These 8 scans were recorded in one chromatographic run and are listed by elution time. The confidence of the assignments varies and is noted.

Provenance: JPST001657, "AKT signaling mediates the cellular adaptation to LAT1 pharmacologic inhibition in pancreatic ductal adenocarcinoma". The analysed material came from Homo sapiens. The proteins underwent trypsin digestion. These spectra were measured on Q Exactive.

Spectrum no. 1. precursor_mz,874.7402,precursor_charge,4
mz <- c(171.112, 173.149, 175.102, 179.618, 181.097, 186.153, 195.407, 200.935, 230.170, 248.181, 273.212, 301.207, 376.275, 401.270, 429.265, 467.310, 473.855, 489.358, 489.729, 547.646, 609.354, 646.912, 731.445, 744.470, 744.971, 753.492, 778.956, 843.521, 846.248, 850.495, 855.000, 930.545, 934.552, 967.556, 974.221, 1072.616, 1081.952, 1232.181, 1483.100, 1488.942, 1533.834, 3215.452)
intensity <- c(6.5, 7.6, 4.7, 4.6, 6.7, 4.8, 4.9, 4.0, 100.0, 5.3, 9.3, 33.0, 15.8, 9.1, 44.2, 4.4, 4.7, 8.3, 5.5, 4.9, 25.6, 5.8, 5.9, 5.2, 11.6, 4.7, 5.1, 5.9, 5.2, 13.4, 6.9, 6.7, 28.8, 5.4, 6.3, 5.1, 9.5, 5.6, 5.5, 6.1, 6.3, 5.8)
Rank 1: (+229.16)-AQPT(+79.97)PSSSATQSK(+229.16)PTPVK(+229.16)PNYALK(+229.16) picked at isotope +1 - 70%; (+229.16)-AQPTPS(+79.97)SSATQSK(+229.16)PTPVK(+229.16)PNYALK(+229.16) picked at isotope +1 - 5%; (+229.16)-AQPTPSS(+79.97)SATQSK(+229.16)PTPVK(+229.16)PNYALK(+229.16) picked at isotope +1 - 5%; anything else - 20%
The site of the modification is ambiguous.
Observed mass: 3494.932 Da (M+1 peak)
Ion assignments for the leading candidate:
m/z 230.170: whole tag
m/z 273.212: a1
m/z 301.207: b1
m/z 376.275: y1
m/z 401.270: a2
m/z 429.265: b2
m/z 489.358: y2
m/z 609.354: b4-H3PO4
m/z 744.470: y9 2+
m/z 744.971: y9 2+ 13C
m/z 843.521: y11 2+
m/z 934.552: y6
m/z 1533.834: y22 2+

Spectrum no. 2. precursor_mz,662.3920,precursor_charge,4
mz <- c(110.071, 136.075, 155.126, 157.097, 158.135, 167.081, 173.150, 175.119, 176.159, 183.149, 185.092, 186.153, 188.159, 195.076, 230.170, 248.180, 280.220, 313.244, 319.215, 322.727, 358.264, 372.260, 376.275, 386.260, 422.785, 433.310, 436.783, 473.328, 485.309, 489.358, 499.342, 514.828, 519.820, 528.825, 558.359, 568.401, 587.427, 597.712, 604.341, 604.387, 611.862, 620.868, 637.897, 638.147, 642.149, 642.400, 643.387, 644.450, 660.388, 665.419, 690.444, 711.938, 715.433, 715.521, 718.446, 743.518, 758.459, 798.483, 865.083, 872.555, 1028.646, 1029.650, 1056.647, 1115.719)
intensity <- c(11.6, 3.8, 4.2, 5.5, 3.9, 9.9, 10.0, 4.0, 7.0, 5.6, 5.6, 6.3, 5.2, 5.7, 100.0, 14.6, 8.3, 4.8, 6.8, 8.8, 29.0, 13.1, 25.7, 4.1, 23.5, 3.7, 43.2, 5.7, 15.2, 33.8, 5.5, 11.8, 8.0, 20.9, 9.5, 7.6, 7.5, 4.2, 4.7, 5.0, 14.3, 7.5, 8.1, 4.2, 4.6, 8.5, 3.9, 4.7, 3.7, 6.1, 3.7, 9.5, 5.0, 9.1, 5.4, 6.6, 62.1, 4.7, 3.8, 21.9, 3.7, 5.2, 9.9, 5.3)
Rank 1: (+229.16)-K(+229.16)GVEPSPS(+79.97)PIK(+229.16)PGDIK(+229.16) picked at isotope +1 - 95%
Observed mass: 2645.539 Da (M+1 peak)
Order not shown by the fragments: P7-I10, P12-G13
Ion assignments:
m/z 157.097: internal GV
m/z 167.081: internal PS-H2O
m/z 185.092: internal PS
m/z 230.170: whole tag
m/z 322.727: b2 2+
m/z 358.264: y1-H2O
m/z 372.260: b3 2+
m/z 376.275: y1
m/z 436.783: b4 2+
m/z 485.309: b5 2+
m/z 489.358: y2
m/z 519.820: b6-H2O 2+
m/z 528.825: b6 2+
m/z 558.359: y6 2+
m/z 568.401: internal PIK(+229.16)
m/z 587.427: b1
m/z 604.387: y3
m/z 611.862: b8-H3PO4 2+
m/z 643.387: y4-H2O
m/z 644.450: b2
m/z 660.388: b9-H3PO4 2+
m/z 715.521: a3
m/z 743.518: b3
m/z 758.459: y5
m/z 872.555: b4
m/z 1028.646: a6
m/z 1029.650: a6 13C
m/z 1056.647: b6
m/z 1115.719: y6

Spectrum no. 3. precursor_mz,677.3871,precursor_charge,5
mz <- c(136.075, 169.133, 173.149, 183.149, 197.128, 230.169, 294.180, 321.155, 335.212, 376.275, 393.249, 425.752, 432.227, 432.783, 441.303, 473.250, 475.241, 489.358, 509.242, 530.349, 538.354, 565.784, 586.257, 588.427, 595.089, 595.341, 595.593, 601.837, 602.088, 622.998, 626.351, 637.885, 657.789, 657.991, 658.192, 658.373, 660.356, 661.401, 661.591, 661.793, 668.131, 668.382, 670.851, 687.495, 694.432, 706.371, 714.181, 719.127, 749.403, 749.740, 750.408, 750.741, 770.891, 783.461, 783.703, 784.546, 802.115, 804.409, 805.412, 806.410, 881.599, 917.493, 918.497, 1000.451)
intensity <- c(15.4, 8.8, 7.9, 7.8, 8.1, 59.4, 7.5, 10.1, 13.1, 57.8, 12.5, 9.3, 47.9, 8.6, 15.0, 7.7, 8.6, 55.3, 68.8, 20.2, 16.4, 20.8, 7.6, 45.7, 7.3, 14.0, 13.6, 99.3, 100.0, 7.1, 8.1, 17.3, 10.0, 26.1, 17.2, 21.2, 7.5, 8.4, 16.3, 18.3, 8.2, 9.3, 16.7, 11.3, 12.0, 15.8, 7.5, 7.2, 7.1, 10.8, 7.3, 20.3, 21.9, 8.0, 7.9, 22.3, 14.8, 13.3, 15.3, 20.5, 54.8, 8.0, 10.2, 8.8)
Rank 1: (+229.16)-S(+79.97)NGREQDLPLAEAVRPK(+229.16)TPPVVIK(+229.16) picked at isotope +1 - 45%; (+229.16)-S(+79.97)N(+0.98)GREQDLPLAEAVRPK(+229.16)TPPVVIK(+229.16) - 35%; (+229.16)-S(+79.97)NGREQ(+0.98)DLPLAEAVRPK(+229.16)TPPVVIK(+229.16) - 10%; anything else - 10%
A deamidated peptide is hard to tell from a heavier isotope of the unmodified one.
Observed mass: 3381.899 Da (M+1 peak)
Ion assignments for the leading candidate:
m/z 230.169: whole tag
m/z 294.180: internal PPV
m/z 376.275: y1
m/z 393.249: internal PPVV
m/z 441.303: y6 2+
m/z 489.358: y2
m/z 588.427: y3
m/z 626.351: b4-H3PO4
m/z 687.495: y4
m/z 784.546: y5
m/z 881.599: y6

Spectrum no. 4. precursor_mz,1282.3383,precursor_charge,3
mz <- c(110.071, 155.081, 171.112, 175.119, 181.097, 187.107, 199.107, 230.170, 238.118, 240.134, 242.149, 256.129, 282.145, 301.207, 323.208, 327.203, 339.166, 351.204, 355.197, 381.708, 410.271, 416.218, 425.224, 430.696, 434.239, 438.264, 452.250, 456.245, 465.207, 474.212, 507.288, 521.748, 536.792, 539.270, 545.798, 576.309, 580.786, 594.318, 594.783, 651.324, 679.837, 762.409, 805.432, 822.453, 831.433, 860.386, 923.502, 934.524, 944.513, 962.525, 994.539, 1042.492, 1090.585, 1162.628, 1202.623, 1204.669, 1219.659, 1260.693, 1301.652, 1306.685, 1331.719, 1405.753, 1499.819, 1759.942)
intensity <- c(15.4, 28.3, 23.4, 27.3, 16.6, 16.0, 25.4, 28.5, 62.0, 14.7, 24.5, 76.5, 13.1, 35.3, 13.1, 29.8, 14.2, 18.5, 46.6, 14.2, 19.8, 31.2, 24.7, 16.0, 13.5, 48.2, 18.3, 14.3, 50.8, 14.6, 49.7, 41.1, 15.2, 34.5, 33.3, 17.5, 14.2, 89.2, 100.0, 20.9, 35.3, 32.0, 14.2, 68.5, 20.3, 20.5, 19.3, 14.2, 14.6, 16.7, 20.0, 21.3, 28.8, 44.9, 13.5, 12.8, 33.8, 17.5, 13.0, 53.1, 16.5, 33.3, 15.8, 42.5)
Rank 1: (+229.16)-AHSS(+79.97)PASLQLGAVSPGTLTPTGVVSGPAATPTAQHLR picked at isotope +1 - 70%; (+229.16)-AHS(+79.97)SPASLQLGAVSPGTLTPTGVVSGPAATPTAQHLR picked at isotope +1 - 25%
The site of the modification is ambiguous.
Observed mass: 3843.993 Da (M+1 peak)
Ion assignments for the leading candidate:
m/z 110.071: immonium H
m/z 155.081: internal PG
m/z 171.112: internal LG
m/z 175.119: y1
m/z 181.097: internal TP-H2O
m/z 187.107: internal VS
m/z 199.107: internal TP
m/z 230.170: whole tag
m/z 238.118: internal PAS-H2O
m/z 240.134: internal PAA
m/z 242.149: internal LQ
m/z 256.129: internal PAS
m/z 301.207: b1
m/z 355.197: internal AVSP
m/z 381.708: b6-H3PO4 2+
m/z 410.271: a2
m/z 425.224: b7-H3PO4 2+
m/z 430.696: b6 2+
m/z 438.264: b2
m/z 465.207: b7-H2O 2+
m/z 474.212: b7 2+
m/z 507.288: b3-H2O
m/z 521.748: b8-H2O 2+
m/z 545.798: b9-H3PO4 2+
m/z 594.318: b4-H3PO4
m/z 594.783: b9 2+
m/z 651.324: b10 2+
m/z 679.837: b11 2+
m/z 762.409: b6-H3PO4
m/z 805.432: y7-NH3
m/z 822.453: y7
m/z 860.386: b6
m/z 923.502: y8
m/z 962.525: b8-H3PO4
m/z 994.539: y9
m/z 1042.492: b8-H2O
m/z 1090.585: b9-H3PO4
m/z 1162.628: y11
m/z 1202.623: y12-NH3
m/z 1219.659: y12
m/z 1260.693: b11-H3PO4
m/z 1301.652: b10
m/z 1306.685: y13
m/z 1331.719: b12-H3PO4
m/z 1405.753: y14
m/z 1759.942: y18

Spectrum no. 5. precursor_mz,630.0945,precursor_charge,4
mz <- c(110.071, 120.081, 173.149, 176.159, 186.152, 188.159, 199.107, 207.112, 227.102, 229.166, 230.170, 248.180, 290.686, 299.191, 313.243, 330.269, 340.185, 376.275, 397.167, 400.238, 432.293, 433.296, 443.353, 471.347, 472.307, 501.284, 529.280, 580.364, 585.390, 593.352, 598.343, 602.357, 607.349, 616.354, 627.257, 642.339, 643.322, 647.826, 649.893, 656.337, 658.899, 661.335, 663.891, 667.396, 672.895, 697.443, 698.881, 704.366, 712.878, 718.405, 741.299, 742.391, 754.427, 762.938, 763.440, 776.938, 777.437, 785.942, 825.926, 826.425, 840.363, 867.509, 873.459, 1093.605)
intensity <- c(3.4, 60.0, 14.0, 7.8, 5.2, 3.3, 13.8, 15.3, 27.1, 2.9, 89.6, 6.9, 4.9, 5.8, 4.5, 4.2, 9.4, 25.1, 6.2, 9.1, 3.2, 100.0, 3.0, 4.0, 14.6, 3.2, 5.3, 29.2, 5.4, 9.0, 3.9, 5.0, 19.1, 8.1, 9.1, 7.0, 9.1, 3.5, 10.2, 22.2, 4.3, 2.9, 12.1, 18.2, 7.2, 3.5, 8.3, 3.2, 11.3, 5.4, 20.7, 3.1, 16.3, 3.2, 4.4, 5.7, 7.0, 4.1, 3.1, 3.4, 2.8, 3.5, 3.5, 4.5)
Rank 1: (+229.16)-S(+79.97)TENVNK(+229.16)LPELSSFGK(+229.16) - 98%
Mass error: -0.3 ppm
Observed mass: 2516.349 Da
Order not shown by the fragments: T2-E3, N6-K7, P9-E10
Ion assignments:
m/z 120.081: immonium F
m/z 199.107: internal PE-CO
m/z 227.102: internal PE
m/z 230.170: whole tag
m/z 290.686: y3 2+
m/z 340.185: internal LPE
m/z 376.275: y1
m/z 397.167: b1
m/z 400.238: b2-H3PO4
m/z 433.296: y2
m/z 443.353: internal K(+229.16)L-CO
m/z 471.347: internal K(+229.16)L
m/z 472.307: internal NK(+229.16)
m/z 529.280: b3-H3PO4
m/z 580.364: y3
m/z 585.390: internal NK(+229.16)L
m/z 607.349: b7-H3PO4 2+
m/z 627.257: b3
m/z 643.322: b4-H3PO4
m/z 647.826: b7-NH3 2+
m/z 656.337: b7 2+
m/z 663.891: b8-H3PO4 2+
m/z 667.396: y4
m/z 697.443: internal K(+229.16)LPE
m/z 704.366: b8-NH3 2+
m/z 712.878: b8 2+
m/z 741.299: b4
m/z 742.391: b5-H3PO4
m/z 754.427: y5
m/z 776.938: b10-H3PO4 2+
m/z 777.437: b10-H3PO4 2+ 13C
m/z 825.926: b10 2+
m/z 826.425: b10 2+ 13C
m/z 840.363: b5
m/z 867.509: y6
m/z 873.459: b11-H2O 2+
m/z 1093.605: y8

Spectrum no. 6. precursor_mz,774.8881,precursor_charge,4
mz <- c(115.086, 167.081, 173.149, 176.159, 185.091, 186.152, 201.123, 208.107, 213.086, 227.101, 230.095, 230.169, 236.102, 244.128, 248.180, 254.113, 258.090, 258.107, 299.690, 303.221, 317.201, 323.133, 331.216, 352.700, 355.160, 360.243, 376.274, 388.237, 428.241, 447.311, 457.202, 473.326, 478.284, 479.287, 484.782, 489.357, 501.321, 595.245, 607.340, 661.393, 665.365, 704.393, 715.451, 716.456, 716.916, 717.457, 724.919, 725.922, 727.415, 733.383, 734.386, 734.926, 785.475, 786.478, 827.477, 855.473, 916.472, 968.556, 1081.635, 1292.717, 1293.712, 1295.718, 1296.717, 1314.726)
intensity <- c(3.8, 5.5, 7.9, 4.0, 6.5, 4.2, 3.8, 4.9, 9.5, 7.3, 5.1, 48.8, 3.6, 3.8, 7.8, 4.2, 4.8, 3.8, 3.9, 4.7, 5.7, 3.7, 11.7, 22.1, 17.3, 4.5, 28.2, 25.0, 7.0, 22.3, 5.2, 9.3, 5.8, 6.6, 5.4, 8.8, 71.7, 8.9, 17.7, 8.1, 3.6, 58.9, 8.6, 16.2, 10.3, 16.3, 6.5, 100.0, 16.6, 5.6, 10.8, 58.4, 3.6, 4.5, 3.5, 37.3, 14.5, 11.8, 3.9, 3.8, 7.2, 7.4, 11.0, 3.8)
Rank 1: (+229.16)-SAIPEQIISSTLSS(+79.97)PSSNAPDPC(+57.02)AK(+229.16) picked at isotope +1 - 35%; (+229.16)-SAIPEQIIS(+79.97)STLSSPSSNAPDPC(+57.02)AK(+229.16) picked at isotope +1 - 15%; (+229.16)-SAIPEQIISS(+79.97)TLSSPSSNAPDPC(+57.02)AK(+229.16) picked at isotope +1 - 10%; (+229.16)-SAIPEQIISSTLS(+79.97)SPSSNAPDPC(+57.02)AK(+229.16) picked at isotope +1 - 10%; anything else - 30%
The site of the modification is ambiguous.
Observed mass: 3095.523 Da (M+1 peak)
Ion assignments for the leading candidate:
m/z 167.081: internal PS-H2O
m/z 185.091: internal PS
m/z 201.123: internal IS
m/z 213.086: internal PD
m/z 227.101: internal PE
m/z 230.095: internal PC(+57.02)-CO
m/z 230.169: whole tag
m/z 258.090: internal PC(+57.02)
m/z 258.107: internal EQ
m/z 317.201: b1
m/z 352.700: y4 2+
m/z 355.160: internal PEQ
m/z 360.243: a2
m/z 376.274: y1
m/z 388.237: b2
m/z 447.311: y2
m/z 457.202: internal PSSNA
m/z 473.326: a3
m/z 501.321: b3
m/z 607.340: y3
m/z 704.393: y4
m/z 727.415: b5
m/z 827.477: a6
m/z 855.473: b6
m/z 916.472: y6
m/z 968.556: b7
m/z 1081.635: b8

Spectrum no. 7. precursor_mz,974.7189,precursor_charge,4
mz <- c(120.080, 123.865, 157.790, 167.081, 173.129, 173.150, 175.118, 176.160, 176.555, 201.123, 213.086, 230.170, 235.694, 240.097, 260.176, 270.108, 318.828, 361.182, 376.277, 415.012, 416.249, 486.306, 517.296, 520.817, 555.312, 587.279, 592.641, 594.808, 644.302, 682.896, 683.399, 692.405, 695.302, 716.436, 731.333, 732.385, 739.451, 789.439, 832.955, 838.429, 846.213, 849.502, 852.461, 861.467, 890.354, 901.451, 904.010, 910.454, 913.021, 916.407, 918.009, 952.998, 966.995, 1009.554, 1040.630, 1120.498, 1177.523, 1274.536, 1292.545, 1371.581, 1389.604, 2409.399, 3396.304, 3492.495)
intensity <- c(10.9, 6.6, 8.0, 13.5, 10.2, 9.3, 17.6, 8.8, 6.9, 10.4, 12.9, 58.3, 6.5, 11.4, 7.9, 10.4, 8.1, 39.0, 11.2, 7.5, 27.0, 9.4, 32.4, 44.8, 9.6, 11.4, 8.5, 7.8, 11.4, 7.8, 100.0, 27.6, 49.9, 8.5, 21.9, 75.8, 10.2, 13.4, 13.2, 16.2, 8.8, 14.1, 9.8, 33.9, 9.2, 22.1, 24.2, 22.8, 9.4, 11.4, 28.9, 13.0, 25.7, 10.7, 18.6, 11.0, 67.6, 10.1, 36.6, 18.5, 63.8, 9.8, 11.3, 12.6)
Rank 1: (+229.16)-WTPK(+229.16)S(+79.97)PLDPDSGLLSC(+57.02)TLPN(+0.98)GFGGQSGPEGER - 90%
Mass error: -2.0 ppm
Observed mass: 3894.846 Da
Order not shown by the fragments: P3-K4, S5-D8, P9-D10, S11-G12, L14-L18, F22-G23, G24-Q25, P28-E29, G30-E31
Ion assignments:
m/z 120.080: immonium F
m/z 173.129: internal LS-CO
m/z 175.118: y1
m/z 201.123: internal LS
m/z 213.086: internal DP
m/z 230.170: whole tag
m/z 270.108: internal PN(+0.98)G
m/z 361.182: y3
m/z 416.249: b1
m/z 486.306: b4 2+
m/z 517.296: b2
m/z 520.817: b5-H3PO4 2+
m/z 587.279: y5
m/z 644.302: y6
m/z 683.399: b8-H3PO4 2+
m/z 695.302: y14 2+
m/z 731.333: y7
m/z 732.385: b8 2+
m/z 789.439: b10-H3PO4 2+
m/z 832.955: b11-H3PO4 2+
m/z 838.429: b10 2+
m/z 861.467: b12-H3PO4 2+
m/z 901.451: b12-H2O 2+
m/z 910.454: b12 2+
m/z 916.407: y9
m/z 918.009: b13-H3PO4 2+
m/z 966.995: b13 2+
m/z 1040.630: b5-H3PO4
m/z 1120.498: y11
m/z 1177.523: y12
m/z 1274.536: y13-H2O
m/z 1292.545: y13
m/z 1371.581: y14-H2O
m/z 1389.604: y14

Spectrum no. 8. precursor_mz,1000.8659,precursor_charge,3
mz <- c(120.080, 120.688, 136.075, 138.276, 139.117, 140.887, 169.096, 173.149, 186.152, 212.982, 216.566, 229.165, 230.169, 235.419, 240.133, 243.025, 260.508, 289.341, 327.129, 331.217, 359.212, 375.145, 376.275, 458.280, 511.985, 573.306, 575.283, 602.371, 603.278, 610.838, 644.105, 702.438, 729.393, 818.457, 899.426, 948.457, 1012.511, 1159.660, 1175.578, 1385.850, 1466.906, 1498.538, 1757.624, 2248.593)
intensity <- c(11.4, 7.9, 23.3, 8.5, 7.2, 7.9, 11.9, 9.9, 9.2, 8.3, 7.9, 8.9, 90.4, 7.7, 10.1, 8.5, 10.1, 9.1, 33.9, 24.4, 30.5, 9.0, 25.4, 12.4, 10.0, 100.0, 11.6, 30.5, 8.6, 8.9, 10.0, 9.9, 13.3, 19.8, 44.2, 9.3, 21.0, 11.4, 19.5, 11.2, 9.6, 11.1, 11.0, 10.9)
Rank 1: (+229.16)-EVDPNDLYIVEPLK(+229.16)FS(+79.97)PEK(+229.16) picked at isotope +1 - 99%
Observed mass: 2999.576 Da (M+1 peak)
Order not shown by the fragments: P4-D6, I9-S16, P17-E18
Ion assignments:
m/z 120.080: immonium F
m/z 136.075: immonium Y
m/z 230.169: whole tag
m/z 327.129: internal DPN
m/z 331.217: a1
m/z 359.212: b1
m/z 376.275: y1
m/z 458.280: b2
m/z 573.306: b3
m/z 602.371: y3
m/z 603.278: internal PNDLY
m/z 818.457: y5-H3PO4
m/z 899.426: b6
m/z 1012.511: b7
m/z 1175.578: b8
m/z 1385.850: y8-H3PO4